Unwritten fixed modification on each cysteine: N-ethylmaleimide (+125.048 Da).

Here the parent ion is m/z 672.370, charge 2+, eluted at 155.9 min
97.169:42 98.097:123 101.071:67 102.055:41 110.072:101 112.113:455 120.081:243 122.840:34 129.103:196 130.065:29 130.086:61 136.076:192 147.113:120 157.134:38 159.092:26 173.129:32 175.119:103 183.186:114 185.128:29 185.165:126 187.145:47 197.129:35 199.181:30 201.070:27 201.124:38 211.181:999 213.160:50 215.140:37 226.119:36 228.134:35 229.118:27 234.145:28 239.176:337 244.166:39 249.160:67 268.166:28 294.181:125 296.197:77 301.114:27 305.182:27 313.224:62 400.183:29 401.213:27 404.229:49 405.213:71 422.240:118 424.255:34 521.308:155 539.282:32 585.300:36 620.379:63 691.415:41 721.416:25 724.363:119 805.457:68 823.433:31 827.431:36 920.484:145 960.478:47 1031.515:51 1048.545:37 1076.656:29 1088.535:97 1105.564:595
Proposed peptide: [+26.0157]-VLGQDNAVVQFK
Estimated probability: 80%
Neutral mass: 1342.725 Da
Matched peaks: y1 147.113; y2 294.181; y3 422.240; y4 521.308; y5 620.379; y6 691.415; y7 805.457; y8 920.484; y9 1048.545; y10 1105.564; b2 239.176; b3 296.197; b4 424.255; b5 539.282; b7 724.363; b8 823.433; y1-H2O 129.103; y1-NH3 130.086; y3-H2O 404.229; y3-NH3 405.213; y9-NH3 1031.515; y10-NH3 1088.535; a1 98.097; a2 211.181; int(VQ) 228.134; int(GQD) 301.114; int(DNAV) 400.183; immonium Q 101.071; immonium F 120.081

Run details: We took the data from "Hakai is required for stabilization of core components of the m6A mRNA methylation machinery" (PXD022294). Taxon: Drosophila melanogaster. Conditions of this sample: strain: S2R+; material: cells; genotype: control knockdown (lacZ dsRNA). Enzyme: trypsin. Instrument used: Q Exactive Plus. Fragmentation used: HCD.